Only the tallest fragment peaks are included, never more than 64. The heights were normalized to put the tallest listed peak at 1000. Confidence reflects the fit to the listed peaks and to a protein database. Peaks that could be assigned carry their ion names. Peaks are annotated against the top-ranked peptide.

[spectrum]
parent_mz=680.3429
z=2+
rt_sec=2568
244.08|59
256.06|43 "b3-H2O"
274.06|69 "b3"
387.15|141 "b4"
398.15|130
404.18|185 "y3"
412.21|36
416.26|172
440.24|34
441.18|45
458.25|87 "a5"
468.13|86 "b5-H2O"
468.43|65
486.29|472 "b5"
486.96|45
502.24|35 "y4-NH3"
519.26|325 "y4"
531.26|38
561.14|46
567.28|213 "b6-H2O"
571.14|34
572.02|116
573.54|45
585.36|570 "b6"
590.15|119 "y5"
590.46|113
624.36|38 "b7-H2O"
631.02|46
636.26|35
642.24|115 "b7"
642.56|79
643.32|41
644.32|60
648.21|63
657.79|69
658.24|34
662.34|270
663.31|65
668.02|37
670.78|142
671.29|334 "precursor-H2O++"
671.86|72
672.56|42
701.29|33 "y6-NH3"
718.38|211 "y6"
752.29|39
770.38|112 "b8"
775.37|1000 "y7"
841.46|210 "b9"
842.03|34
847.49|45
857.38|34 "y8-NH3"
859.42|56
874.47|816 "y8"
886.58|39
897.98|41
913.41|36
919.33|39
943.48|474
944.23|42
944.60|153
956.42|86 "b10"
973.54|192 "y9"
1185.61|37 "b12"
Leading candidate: GSELVVGQADTQR
Confidence: high, 99%
Theoretical neutral mass: 1358.6790 Da | Precursor mass error: -5.7 ppm | Backbone bonds with an ion: 9 of 12 | Taxon: Prymnesium parvum | Order not fixed by the main ion series: G1-E3, T11-Q12

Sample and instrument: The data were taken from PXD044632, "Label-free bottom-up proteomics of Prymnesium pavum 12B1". Source organism: Prymnesium parvum. Sample details: strain: 12B1; material: lyophilized cell pellet; extract: tryptic peptides (urea/SDS lysate). The protease used was trypsin. Peptides were fragmented with CID and the spectra were recorded on Orbitrap Fusion. Fragment m/z values are accurate only to about 0.5.